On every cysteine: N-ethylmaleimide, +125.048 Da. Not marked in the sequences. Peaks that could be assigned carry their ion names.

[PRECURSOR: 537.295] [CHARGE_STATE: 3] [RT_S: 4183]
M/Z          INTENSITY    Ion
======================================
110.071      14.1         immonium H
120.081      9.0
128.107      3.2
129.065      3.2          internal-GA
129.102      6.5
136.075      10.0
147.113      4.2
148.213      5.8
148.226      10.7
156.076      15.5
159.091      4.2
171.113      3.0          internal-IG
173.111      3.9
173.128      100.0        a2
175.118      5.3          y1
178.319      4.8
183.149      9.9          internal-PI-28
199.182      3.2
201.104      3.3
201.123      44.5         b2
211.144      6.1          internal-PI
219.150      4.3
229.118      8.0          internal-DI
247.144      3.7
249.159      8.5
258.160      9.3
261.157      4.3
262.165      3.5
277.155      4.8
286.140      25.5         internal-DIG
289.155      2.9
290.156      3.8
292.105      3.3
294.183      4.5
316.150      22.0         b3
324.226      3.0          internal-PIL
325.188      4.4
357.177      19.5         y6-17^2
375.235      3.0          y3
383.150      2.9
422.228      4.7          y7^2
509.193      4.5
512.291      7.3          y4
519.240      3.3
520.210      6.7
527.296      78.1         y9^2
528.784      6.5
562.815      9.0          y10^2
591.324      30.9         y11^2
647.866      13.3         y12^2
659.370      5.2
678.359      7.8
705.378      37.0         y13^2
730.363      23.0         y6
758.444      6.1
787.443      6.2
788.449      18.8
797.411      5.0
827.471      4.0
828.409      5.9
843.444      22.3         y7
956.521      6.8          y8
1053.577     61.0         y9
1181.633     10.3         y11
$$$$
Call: TVDIGAPILSMHSIR (confident, 99%)
Monoisotopic mass: 1608.8658 Da
Explained intensity: 72%
Bond coverage: 11 of 14
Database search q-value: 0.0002
Neutral mass: 1608.863 Da
Order not shown by the fragments: T1-V2, S10-M11, S13-I14

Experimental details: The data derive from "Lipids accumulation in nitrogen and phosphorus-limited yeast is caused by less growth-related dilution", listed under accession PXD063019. Species listed for the study: Yarrowia lipolytica and Rhodotorula toruloides. Recorded for this sample: strain: IFO0880; material: cells; method: label-free data-dependent acquisition, Orbitrap Fusion Lumos. Protease used: trypsin. Fragment ions were generated by HCD.